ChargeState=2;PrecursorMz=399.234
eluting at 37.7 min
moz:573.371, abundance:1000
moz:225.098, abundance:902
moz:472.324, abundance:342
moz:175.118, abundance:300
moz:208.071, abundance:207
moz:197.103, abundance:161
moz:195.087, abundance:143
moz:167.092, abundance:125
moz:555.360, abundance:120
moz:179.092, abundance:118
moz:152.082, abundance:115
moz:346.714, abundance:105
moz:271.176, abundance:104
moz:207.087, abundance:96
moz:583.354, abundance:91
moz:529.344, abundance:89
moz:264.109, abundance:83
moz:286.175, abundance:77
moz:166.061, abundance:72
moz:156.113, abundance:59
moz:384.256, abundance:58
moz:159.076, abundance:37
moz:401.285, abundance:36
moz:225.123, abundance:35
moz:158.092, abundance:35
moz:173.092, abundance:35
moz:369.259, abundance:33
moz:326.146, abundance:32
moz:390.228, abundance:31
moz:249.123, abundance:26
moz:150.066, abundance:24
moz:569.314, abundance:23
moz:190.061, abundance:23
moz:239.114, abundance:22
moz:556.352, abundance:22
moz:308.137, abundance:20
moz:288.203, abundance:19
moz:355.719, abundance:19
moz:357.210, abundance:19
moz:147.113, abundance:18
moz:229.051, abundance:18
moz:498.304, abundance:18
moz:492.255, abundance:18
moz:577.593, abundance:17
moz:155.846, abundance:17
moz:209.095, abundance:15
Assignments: y1 175.118, y2 288.203, y3 401.285, y4 472.324, y5 573.371, y6(2+) 355.719, b2 225.098, b3 326.146, y1-NH3 158.092, y2-NH3 271.176, y3-NH3 384.256, y5-H2O 555.360, y6-H2O(2+) 346.714, b2-H2O 207.087, b3-H2O 308.137, b5-H2O 492.255, a2 197.103, precursor-H2O(2+) 390.228, internal-TA 173.092, internal-HT 239.114, internal-TAL 286.175
Sequence: SHTALLR
Reliability: high
Close rivals: n/a
Calculated mass: 796.4555 Da
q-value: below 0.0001
Measured neutral mass: 796.453 Da

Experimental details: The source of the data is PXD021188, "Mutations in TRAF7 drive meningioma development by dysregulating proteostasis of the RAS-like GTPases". The sample material stems from Homo sapiens. The sample: material: primary meningeal cells; extract: tryptic digest, total proteome. Cleaved with trypsin. The mass spectrometer used for acquisition was Q Exactive HF.